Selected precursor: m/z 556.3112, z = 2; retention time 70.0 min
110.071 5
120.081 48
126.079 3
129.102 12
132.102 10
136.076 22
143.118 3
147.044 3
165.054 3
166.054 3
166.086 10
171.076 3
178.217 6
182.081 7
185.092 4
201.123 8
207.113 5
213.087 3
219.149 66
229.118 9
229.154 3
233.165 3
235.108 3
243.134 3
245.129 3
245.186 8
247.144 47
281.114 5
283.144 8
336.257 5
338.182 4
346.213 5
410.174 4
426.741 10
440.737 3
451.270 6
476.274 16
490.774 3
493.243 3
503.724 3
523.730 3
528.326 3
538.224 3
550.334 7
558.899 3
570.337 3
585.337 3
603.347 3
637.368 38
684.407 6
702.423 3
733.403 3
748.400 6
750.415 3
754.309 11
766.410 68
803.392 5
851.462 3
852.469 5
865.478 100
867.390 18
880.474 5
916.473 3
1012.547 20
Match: VFVESVLRY
Conf.: 0.99
Modifications: none
Elemental formula: C53H82N12O14
Monoisotopic mass: 1110.6073 Da
Precursor mass error: +0.5 ppm
Matched intensity: 66%
Bonds covered: 8 of 8
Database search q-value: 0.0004
Precursor neutral mass: 1110.608 Da
Fragment assignments:
imm F 120.081
imm Y 136.076
y1 182.081
internal-VE-CO 201.123
a2 219.149
internal-VE 229.118
b2 247.144
y2 338.182
b3 346.213
y3 451.270
y4 550.334
y5 637.368
y6-H2O 748.400
y6 766.410
y7 865.478
y8 1012.547

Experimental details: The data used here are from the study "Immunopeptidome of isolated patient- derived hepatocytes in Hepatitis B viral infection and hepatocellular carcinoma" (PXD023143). Source organism: Homo sapiens. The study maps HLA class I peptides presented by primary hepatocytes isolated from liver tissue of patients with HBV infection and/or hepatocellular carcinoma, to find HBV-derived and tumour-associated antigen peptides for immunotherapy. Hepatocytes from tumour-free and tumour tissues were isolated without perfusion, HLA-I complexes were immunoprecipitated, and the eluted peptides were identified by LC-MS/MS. Experimental condition: extract: HLA-I bound peptides (immunoprecipitation). The experiment did not involve protease digestion of the sample. How were the spectra acquired? On Orbitrap Fusion Lumos, using HCD.